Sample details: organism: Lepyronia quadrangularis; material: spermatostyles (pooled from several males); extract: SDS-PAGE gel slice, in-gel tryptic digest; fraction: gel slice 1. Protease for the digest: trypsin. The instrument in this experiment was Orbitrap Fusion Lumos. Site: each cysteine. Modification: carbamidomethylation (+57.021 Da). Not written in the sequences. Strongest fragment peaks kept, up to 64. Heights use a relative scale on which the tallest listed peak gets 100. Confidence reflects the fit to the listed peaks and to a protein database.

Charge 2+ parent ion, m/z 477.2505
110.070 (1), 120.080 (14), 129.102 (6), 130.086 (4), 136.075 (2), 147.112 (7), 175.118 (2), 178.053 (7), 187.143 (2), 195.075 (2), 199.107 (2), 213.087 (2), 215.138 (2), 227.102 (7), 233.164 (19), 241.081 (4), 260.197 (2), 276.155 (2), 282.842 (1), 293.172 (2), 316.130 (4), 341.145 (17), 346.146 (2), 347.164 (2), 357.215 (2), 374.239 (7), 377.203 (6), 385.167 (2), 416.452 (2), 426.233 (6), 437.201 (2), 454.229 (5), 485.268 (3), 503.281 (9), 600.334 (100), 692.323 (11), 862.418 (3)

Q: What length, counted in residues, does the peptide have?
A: Number of residues: 8.

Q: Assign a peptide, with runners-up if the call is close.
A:
- (pyro)-QELPENLK (0.99)

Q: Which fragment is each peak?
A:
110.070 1 ?
120.080 14 ?
129.102 6 y1-H2O
130.086 4 y1-NH3
136.075 2 ?
147.112 7 y1
175.118 2 ?
178.053 7 ?
187.143 2 ?
195.075 2 ?
199.107 2 int(PE-CO)
213.087 2 a2
215.138 2 ?
227.102 7 int(PE)
233.164 19 ?
241.081 4 b2
260.197 2 y2
276.155 2 ?
282.842 1 ?
293.172 2 ?
316.130 4 ?
341.145 17 int(PEN)
346.146 2 ?
347.164 2 ?
357.215 2 y6++
374.239 7 y3
377.203 6 ?
385.167 2 ?
416.452 2 ?
426.233 6 ?
437.201 2 ?
454.229 5 int(LPEN)
485.268 3 y4-H2O
503.281 9 y4
600.334 100 y5
692.323 11 ?
862.418 3 ?

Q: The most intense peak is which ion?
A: m/z 600.334 is y5: the last 5 residues (PENLK), charge 1+.

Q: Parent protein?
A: AAA+ ATPase domain-containing protein (g.40553, A0A1B6F8M3, Cuerna arida), residues 1976 to 1983 (not unique: other genes encoding it, 1).